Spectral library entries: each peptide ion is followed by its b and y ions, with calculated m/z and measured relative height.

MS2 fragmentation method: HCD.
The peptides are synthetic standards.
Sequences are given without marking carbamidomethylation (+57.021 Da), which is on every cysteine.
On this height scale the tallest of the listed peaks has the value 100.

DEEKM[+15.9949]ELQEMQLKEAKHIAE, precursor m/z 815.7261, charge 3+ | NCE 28
  x=148.060 y=30.9 assignment=y1
  x=219.098 y=47.0 assignment=y2
  x=245.077 y=92.5 assignment=b2
  x=332.182 y=22.7 assignment=y3
  x=374.119 y=26.9 assignment=b3
  x=469.241 y=81.4 assignment=y4
  x=510.221 y=28.2 assignment=b8^2
  x=519.801 y=29.9 assignment=y9^2
  x=574.742 y=56.8 assignment=b9^2
  x=583.830 y=21.3 assignment=y10^2
  x=597.336 y=24.5 assignment=y5
  x=649.350 y=55.5 assignment=y11^2
  x=668.373 y=30.4 assignment=y6
  x=777.901 y=29.6 assignment=y13^2
  x=797.415 y=67.7 assignment=y7
  x=834.443 y=46.6 assignment=y14^2
  x=898.964 y=49.6 assignment=y15^2
  x=925.510 y=60.1 assignment=y8
  x=972.482 y=100.0 assignment=y16^2
  x=988.969 y=44.8 assignment=b16^2
  x=1036.529 y=30.2 assignment=y17^2
  x=1038.594 y=35.8 assignment=y9
  x=1101.051 y=27.8 assignment=y18^2

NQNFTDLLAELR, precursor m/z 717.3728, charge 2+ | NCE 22
  x=175.119 y=10.1 assignment=y1
  x=243.109 y=100.0 assignment=b2
  x=288.203 y=21.4 assignment=y2
  x=357.152 y=22.8 assignment=b3
  x=417.246 y=24.4 assignment=y3
  x=488.283 y=47.8 assignment=y4
  x=504.220 y=35.5 assignment=b4
  x=539.301 y=0.7 assignment=y9^2
  x=596.322 y=1.8 assignment=y10^2
  x=601.367 y=29.8 assignment=y5
  x=605.268 y=7.1 assignment=b5
  x=660.351 y=12.5 assignment=y11^2
  x=714.451 y=16.5 assignment=y6
  x=720.295 y=6.0 assignment=b6
  x=829.478 y=24.2 assignment=y7
  x=833.379 y=5.6 assignment=b7
  x=930.525 y=60.7 assignment=y8
  x=946.463 y=8.2 assignment=b8
  x=1017.500 y=4.6 assignment=b9
  x=1077.594 y=32.9 assignment=y9
  x=1146.543 y=4.0 assignment=b10
  x=1191.637 y=76.2 assignment=y10
  x=1259.627 y=1.9 assignment=b11

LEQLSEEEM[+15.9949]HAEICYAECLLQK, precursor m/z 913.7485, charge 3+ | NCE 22
  x=147.113 y=52.0 assignment=y1
  x=243.134 y=35.4 assignment=b2
  x=275.171 y=64.3 assignment=y2
  x=388.255 y=41.7 assignment=y3
  x=501.340 y=16.9 assignment=y4
  x=512.760 y=21.4 assignment=y8^2
  x=592.776 y=56.6 assignment=y9^2
  x=649.318 y=28.8 assignment=y10^2
  x=661.370 y=45.7 assignment=y5
  x=721.809 y=75.2 assignment=b12^2
  x=778.351 y=30.1 assignment=b13^2
  x=790.413 y=77.1 assignment=y6
  x=817.887 y=26.6 assignment=y13^2
  x=861.450 y=100.0 assignment=y7
  x=939.898 y=20.2 assignment=b15^2
  x=975.416 y=27.0 assignment=b16^2
  x=1024.513 y=54.3 assignment=y8
  x=1039.938 y=12.4 assignment=b17^2
  x=1184.544 y=67.1 assignment=y9
  x=1297.628 y=43.7 assignment=y10
  x=1442.610 y=24.3 assignment=b12
  x=1555.694 y=15.0 assignment=b13

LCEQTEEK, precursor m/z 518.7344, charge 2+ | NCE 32
  x=147.113 y=9.9 assignment=y1
  x=274.122 y=31.6 assignment=b2
  x=276.155 y=15.2 assignment=y2
  x=403.165 y=3.7 assignment=b3
  x=405.198 y=6.4 assignment=y3
  x=462.192 y=31.5 assignment=y7^2
  x=506.246 y=19.7 assignment=y4
  x=634.304 y=20.0 assignment=y5
  x=763.347 y=100.0 assignment=y6
  x=923.378 y=87.7 assignment=y7